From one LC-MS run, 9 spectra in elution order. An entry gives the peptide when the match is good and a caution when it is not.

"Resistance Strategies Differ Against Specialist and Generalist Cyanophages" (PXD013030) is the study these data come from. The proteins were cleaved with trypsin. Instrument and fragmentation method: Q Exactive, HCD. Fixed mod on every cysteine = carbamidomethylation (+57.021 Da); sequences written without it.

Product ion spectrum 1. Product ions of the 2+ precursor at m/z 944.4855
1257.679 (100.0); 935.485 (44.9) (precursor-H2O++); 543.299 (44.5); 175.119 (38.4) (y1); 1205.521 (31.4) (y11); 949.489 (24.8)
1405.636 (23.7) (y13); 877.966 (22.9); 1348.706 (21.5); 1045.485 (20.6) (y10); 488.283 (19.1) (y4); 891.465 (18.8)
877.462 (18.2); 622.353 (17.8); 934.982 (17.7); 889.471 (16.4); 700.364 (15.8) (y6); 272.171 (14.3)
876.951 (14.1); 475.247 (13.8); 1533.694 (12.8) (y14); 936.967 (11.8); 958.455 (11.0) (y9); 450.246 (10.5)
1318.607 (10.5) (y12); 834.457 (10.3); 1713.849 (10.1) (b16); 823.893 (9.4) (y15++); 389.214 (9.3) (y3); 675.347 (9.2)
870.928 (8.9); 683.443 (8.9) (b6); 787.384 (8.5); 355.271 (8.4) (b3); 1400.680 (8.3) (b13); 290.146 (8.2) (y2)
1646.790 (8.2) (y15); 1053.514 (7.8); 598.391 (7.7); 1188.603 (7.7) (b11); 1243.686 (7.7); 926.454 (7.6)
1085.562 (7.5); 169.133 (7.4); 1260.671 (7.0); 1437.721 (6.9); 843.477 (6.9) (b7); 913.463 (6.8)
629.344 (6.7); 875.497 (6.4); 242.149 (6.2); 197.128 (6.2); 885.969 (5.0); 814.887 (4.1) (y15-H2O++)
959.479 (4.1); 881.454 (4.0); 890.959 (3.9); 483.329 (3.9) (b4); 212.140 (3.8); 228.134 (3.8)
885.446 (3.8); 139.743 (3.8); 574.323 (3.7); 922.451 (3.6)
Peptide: KLLQSLCSGNSPDVVDR, confident
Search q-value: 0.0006

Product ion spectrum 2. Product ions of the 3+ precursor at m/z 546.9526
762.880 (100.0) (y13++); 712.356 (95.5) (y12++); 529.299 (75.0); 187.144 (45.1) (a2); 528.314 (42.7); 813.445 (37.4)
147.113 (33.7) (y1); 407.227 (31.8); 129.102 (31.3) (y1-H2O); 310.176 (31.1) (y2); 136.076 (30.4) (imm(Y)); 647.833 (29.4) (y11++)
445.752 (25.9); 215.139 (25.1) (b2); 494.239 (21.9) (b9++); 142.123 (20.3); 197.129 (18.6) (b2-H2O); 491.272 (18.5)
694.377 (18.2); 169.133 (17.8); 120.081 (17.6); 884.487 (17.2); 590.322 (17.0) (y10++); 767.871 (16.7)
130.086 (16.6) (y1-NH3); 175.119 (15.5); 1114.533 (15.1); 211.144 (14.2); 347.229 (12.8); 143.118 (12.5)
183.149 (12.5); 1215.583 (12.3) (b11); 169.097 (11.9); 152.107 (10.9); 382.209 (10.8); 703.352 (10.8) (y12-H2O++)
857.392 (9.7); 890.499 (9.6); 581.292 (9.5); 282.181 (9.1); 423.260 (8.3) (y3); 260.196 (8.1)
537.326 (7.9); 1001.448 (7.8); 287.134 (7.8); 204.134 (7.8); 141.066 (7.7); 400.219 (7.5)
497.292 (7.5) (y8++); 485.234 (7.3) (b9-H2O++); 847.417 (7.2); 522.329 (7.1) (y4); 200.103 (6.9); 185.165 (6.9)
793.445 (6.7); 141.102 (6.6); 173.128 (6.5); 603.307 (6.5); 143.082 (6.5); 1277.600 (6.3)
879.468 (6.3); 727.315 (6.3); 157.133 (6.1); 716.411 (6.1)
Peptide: LTEDADRVSEVLYK as its M+1 isotope, confident
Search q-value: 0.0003

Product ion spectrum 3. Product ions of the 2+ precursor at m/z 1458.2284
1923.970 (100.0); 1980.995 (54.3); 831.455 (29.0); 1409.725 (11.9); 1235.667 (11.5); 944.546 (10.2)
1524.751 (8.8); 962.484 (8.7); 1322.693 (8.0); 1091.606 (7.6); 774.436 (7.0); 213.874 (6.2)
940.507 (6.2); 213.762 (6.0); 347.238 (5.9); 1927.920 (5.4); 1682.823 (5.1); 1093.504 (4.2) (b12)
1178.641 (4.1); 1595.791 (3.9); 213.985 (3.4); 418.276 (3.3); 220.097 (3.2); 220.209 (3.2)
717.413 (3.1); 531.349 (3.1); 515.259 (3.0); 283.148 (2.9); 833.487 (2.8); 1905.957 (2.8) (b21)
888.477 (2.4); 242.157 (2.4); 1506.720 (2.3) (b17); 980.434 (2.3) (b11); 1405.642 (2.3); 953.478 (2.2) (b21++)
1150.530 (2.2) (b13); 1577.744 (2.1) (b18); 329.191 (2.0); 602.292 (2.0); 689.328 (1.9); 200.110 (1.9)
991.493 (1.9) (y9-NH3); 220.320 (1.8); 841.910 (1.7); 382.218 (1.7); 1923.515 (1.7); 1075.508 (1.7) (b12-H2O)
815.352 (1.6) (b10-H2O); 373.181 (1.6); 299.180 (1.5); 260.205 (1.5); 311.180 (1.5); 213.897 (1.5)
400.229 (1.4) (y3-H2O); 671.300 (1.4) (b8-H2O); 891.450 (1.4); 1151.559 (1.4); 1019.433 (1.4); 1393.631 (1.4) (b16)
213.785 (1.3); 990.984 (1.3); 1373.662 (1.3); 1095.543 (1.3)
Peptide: AAVSADSSGSFIGGGELASLKSFIADGN(deam)KR as its M+2 isotope, tentative or AAVSADSSGSFIGGGELASLKSFIADGNKR as its M+3 isotope, doubtful

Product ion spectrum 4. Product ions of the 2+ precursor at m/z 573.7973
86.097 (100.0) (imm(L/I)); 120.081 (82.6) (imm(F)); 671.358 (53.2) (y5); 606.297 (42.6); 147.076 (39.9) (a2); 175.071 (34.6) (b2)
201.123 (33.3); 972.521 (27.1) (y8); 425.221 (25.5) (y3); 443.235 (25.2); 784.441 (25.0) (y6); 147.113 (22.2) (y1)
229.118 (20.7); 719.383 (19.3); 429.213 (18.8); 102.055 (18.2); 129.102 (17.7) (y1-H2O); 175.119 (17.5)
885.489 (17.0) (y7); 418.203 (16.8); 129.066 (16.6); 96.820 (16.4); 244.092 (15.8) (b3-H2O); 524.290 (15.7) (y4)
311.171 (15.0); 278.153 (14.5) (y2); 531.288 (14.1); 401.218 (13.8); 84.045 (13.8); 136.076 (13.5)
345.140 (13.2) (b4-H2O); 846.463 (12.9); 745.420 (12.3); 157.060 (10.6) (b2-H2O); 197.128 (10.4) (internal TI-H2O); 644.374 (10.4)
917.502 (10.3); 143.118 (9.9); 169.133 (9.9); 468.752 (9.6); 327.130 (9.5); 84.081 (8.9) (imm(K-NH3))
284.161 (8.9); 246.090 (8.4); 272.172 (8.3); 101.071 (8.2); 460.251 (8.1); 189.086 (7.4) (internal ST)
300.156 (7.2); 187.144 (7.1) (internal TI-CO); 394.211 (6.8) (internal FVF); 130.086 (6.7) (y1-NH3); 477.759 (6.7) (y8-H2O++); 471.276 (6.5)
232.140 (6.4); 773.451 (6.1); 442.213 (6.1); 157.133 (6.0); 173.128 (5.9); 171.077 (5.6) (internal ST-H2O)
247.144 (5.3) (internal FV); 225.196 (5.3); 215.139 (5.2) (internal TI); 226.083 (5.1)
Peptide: SSSTIFVFMK, confident
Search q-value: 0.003

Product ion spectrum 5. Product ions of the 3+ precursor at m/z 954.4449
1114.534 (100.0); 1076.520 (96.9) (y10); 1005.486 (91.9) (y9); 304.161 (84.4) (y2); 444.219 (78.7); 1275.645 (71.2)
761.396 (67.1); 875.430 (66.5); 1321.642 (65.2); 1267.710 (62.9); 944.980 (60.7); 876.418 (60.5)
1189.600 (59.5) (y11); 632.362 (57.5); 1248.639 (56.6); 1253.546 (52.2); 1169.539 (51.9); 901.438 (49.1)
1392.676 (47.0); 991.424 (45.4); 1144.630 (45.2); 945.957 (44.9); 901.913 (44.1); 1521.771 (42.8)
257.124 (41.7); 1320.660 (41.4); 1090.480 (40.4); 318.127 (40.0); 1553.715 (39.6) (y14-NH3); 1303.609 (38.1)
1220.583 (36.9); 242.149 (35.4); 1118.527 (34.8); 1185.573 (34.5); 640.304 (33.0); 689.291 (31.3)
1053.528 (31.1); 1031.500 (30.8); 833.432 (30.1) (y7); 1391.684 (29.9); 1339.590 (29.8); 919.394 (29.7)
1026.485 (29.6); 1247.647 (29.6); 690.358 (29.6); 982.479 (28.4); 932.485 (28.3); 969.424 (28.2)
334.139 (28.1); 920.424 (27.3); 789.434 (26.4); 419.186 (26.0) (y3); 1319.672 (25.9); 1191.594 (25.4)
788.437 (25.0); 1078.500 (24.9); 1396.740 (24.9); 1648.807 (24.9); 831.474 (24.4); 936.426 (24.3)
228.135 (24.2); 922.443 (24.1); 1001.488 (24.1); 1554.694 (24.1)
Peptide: DLDYYLRYSTYAM(ox)LAGDTSILDER as its M+1 isotope, fairly confident
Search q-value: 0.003

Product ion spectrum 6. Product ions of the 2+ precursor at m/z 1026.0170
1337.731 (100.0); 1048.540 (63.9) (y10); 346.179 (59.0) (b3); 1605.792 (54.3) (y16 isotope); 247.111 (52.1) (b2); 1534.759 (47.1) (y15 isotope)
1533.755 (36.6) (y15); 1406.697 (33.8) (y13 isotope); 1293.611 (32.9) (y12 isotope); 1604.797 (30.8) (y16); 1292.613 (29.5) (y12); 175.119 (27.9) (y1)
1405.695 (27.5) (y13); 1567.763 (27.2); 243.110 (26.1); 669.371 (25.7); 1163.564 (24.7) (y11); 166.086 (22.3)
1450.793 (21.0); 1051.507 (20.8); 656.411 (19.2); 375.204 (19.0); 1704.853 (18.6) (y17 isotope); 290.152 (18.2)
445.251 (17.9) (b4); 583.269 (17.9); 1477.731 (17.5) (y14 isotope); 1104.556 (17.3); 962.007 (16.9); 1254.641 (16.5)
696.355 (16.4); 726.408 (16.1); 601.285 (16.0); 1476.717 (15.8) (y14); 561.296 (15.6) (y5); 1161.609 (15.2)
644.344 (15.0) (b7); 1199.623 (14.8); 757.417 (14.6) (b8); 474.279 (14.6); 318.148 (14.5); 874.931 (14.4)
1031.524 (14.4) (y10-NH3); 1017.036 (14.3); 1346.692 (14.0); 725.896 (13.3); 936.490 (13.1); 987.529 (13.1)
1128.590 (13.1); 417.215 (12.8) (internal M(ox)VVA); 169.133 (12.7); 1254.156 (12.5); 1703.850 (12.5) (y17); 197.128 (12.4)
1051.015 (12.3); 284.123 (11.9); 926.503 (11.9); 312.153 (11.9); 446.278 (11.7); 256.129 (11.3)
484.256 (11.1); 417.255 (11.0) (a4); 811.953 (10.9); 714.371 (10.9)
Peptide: VM(ox)VVAGALEDPFATAGLSER as its M+2 isotope, fairly confident
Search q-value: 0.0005

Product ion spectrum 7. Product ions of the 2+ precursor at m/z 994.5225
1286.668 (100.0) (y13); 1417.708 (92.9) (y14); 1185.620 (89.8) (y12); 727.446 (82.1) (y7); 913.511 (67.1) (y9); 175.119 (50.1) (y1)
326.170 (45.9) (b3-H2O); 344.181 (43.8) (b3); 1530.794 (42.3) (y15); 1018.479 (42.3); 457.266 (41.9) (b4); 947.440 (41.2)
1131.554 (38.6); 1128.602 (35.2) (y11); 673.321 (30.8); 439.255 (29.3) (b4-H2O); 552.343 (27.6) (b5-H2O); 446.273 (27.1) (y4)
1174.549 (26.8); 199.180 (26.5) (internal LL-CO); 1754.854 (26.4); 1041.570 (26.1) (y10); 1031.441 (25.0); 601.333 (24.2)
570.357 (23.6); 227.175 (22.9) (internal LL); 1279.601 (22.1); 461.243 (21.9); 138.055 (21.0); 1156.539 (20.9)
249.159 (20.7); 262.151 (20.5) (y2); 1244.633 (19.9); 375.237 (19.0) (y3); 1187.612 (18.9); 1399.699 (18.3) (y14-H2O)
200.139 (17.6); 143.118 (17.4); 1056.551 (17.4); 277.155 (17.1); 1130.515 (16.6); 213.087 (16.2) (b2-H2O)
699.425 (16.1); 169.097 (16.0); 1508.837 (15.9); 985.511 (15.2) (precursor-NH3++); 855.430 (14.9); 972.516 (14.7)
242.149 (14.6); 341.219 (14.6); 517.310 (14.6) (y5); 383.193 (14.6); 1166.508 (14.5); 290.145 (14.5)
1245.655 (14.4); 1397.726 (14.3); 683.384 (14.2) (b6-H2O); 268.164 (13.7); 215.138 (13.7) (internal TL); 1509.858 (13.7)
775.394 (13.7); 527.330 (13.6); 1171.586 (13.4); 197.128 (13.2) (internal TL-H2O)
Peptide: ETLLLMTGSQGEPLAALSR as its M+1 isotope, fairly confident
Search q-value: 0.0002

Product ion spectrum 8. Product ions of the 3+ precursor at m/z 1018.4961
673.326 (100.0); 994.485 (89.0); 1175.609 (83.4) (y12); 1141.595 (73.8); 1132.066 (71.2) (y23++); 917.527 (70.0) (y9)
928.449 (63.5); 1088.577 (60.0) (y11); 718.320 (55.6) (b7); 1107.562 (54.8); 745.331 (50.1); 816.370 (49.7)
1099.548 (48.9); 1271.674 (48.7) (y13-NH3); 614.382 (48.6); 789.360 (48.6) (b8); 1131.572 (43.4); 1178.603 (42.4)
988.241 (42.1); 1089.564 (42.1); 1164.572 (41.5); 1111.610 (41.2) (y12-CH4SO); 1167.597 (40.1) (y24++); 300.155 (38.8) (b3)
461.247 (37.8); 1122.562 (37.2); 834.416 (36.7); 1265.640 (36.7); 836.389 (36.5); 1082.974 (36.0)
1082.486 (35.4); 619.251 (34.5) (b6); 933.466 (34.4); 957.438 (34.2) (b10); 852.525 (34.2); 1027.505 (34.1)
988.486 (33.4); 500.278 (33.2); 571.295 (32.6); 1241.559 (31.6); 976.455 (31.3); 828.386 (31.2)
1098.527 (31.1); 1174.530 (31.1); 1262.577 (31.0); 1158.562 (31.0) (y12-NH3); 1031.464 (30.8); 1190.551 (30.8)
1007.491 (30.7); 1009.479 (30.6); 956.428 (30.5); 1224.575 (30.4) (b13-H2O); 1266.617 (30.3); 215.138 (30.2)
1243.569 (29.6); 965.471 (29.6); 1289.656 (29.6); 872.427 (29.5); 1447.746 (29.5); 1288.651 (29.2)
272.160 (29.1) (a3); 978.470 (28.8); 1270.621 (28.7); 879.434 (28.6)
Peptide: ADIMGMVAPAGPMYQ(deam)AGTLSGNPLAM(ox)TAGIK as its M+2 isotope, tentative or ADIMGMVAPAGPMYQAGTLSGN(deam)PLAM(ox)TAGIK as its M+2 isotope, doubtful or ADIMGMVAPAGPMYQAGTLSGNPLAM(ox)TAGIK as its M+3 isotope, doubtful

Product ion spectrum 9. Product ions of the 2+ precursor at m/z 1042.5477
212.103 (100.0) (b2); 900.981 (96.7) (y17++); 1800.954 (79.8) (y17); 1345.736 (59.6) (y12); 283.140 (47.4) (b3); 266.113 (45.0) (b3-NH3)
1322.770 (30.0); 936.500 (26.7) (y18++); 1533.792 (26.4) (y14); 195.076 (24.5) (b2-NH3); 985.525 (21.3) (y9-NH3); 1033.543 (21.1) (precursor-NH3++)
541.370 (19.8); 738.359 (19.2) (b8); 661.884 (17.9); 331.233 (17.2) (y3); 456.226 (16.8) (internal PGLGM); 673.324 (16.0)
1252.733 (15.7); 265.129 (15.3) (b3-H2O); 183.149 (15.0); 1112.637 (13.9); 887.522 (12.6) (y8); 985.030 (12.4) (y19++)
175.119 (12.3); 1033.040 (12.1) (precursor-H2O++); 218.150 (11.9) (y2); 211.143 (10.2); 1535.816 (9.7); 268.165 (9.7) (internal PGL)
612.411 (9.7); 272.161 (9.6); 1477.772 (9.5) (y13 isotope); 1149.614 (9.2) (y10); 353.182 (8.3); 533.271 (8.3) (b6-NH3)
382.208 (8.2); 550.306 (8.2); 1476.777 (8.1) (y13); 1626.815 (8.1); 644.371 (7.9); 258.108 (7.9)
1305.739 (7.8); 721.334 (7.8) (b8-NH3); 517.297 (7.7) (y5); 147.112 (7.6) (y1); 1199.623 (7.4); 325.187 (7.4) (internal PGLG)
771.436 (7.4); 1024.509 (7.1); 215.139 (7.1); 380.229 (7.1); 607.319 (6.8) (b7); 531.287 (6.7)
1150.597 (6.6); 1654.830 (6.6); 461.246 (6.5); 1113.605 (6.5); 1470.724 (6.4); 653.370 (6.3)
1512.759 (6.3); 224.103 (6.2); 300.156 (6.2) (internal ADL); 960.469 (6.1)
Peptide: NPAPGLGMPVFDKLEADLAK as its M+1 isotope, confident
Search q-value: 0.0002